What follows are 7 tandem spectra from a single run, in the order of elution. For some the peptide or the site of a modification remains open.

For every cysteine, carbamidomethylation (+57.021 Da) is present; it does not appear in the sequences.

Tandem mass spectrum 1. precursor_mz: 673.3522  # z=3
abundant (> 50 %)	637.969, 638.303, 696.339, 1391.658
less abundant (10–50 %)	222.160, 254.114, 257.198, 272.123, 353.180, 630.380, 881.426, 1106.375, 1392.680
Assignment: KKPSSVPEGSEQKETTASK, probability 60%
Ions assigned: 1391.658 (y13); 696.339 (y13(2+)); 881.426 (y17(2+)); 257.198 (b2); 254.114 (internal-PSS-H2O); 272.123 (internal-PSS)

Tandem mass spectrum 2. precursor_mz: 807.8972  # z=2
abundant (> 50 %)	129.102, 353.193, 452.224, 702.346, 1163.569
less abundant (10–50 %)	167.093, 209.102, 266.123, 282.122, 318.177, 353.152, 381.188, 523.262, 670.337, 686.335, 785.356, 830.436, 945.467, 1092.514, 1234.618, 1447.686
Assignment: unidentified

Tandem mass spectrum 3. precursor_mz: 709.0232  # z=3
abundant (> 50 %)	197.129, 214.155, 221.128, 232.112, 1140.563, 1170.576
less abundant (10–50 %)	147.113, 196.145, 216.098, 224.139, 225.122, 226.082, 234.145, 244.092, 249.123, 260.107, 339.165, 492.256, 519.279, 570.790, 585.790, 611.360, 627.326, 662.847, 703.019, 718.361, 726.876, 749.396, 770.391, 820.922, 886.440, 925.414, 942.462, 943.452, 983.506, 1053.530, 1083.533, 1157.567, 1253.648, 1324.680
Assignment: QVQETSEMLQEYRKDLK, probability 75%; alternatively QLQDRLTEYSDAIRDSSK, probability 5%
More than one peptide fits the precursor and some of the fragments.
Ions assigned under the best match: 147.113 (y1); 726.876 (y11(2+)); 770.391 (y12(2+)); 820.922 (y13(2+)); 718.361 (y11-NH3(2+)); 339.165 (b3-NH3); 703.019 (precursor-H2O(3+))

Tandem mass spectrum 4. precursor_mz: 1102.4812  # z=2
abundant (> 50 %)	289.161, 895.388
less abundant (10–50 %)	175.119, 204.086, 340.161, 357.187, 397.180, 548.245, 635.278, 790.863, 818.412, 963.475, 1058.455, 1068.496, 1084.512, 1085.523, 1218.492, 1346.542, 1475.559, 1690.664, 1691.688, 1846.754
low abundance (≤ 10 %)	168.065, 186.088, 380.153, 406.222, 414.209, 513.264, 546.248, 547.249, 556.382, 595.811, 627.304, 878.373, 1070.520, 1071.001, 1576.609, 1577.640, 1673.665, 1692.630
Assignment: not identified

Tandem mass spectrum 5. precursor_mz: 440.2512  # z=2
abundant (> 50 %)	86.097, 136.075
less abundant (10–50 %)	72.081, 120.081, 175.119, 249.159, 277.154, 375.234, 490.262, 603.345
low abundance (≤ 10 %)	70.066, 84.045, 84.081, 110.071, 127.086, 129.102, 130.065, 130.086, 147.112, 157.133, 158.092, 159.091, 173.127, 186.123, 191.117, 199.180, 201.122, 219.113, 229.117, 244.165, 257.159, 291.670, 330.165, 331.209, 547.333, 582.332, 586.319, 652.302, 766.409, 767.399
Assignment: LYIDTVR, probability 90%
Error: +1.9 ppm | Order not fixed by the main ion series: T5-V6
Ions assigned: 175.119 (y1); 375.234 (y3); 490.262 (y4); 603.345 (y5); 766.409 (y6); 277.154 (b2); 158.092 (y1-NH3); 257.159 (y2-NH3); 586.319 (y5-NH3); 249.159 (a2); 173.127 (internal-TV-CO); 201.122 (internal-TV); 229.117 (internal-ID); 330.165 (internal-IDT); 72.081 (immonium V); 86.097 (immonium L/I); 136.075 (immonium Y)

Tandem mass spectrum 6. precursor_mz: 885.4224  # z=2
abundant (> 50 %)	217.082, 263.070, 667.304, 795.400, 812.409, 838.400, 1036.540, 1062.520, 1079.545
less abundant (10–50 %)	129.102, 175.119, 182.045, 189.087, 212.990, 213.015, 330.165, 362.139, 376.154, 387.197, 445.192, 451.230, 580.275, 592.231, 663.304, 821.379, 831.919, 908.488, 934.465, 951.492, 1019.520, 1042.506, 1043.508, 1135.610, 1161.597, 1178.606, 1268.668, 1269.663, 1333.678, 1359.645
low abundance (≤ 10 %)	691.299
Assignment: unknown

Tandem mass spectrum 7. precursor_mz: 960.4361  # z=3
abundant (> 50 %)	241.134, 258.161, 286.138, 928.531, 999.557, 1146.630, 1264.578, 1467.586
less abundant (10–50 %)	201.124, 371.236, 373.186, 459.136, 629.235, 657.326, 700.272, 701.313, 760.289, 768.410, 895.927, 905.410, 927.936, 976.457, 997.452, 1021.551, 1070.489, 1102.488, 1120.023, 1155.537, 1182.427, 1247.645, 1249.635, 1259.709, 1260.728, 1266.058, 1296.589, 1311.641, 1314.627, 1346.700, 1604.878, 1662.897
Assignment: unidentified
Part of the spectrum fits: VADIADMLQEEGPFTLFAPTNEALKR (3+, m/z 959.49): 286.138 (b3); 999.557 (y9); 1146.630 (y10); 1259.709 (y11); 1604.878 (y14)

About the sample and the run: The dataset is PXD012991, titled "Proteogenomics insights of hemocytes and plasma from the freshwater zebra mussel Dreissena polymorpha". Organism of origin: Dreissena polymorpha. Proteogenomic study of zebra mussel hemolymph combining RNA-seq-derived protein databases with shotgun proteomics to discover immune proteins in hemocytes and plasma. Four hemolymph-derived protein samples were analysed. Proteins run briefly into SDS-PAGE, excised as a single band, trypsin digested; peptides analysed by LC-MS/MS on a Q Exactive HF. Digestion was done with trypsin.